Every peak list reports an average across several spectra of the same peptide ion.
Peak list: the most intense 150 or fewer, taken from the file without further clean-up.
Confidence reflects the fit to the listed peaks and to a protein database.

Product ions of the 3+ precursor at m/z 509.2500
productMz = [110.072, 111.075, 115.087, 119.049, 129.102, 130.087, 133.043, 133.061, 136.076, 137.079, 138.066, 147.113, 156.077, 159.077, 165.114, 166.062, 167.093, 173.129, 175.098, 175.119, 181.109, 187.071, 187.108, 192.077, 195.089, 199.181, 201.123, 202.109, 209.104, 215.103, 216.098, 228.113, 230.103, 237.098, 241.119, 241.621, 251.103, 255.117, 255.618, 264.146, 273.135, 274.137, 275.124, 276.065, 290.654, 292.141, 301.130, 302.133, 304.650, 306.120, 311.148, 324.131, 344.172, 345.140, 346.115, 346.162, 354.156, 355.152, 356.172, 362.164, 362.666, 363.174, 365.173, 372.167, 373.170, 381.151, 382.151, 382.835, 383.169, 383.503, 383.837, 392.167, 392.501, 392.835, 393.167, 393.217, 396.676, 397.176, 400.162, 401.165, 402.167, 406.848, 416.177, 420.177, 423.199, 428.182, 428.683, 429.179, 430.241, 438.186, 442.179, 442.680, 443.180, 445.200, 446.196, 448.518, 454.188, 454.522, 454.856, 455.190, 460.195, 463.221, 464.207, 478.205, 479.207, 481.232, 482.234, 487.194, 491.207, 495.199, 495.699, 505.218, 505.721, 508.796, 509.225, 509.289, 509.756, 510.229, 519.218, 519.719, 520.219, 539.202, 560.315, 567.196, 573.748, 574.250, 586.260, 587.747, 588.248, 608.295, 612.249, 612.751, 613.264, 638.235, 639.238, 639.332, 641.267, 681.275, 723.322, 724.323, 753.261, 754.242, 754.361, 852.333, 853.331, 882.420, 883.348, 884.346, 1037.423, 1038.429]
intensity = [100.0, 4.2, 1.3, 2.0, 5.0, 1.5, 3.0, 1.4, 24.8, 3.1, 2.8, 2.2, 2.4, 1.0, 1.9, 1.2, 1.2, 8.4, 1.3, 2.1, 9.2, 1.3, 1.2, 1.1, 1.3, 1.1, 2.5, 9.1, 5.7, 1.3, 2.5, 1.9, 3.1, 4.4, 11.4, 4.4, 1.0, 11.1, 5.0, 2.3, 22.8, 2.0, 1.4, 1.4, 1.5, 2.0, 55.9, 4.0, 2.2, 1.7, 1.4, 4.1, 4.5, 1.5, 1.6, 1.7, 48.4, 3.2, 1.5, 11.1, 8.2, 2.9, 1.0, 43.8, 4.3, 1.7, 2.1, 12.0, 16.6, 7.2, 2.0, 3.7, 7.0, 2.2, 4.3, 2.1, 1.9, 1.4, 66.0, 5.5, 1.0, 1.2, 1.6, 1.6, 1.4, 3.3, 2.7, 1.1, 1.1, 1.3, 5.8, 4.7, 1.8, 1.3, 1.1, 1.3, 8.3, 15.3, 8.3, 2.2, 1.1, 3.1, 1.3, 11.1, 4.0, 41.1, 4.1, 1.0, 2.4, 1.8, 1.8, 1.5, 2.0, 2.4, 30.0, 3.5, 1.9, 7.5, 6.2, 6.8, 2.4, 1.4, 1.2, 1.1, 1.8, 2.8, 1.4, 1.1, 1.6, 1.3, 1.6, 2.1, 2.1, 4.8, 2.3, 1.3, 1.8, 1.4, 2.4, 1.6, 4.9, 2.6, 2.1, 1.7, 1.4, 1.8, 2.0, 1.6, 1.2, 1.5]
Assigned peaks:
175.119: y1 +R
639.332: y5
754.361: y6 +N[Deamidated]
882.420: y7 +Q
201.123: b2 +SL
173.129: a2
110.072: imm. H
111.075: imm. H isotope
Peptide: SLSQEVQN[Deamidated]AQHQR (strong)
PTMs: deamidation on N8; Monoisotopic mass: 1524.7281 Da; Bond coverage: 5 of 12; Source protein: Cell division protein ZapB (zapB, P0AF36); Residues: 38-50; Taxon: Escherichia coli; Residues the ladder does not order: S1-L2, S3-V6, A9-Q12

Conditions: The sample was obtained from Escherichia coli. Fragmentation used: HCD.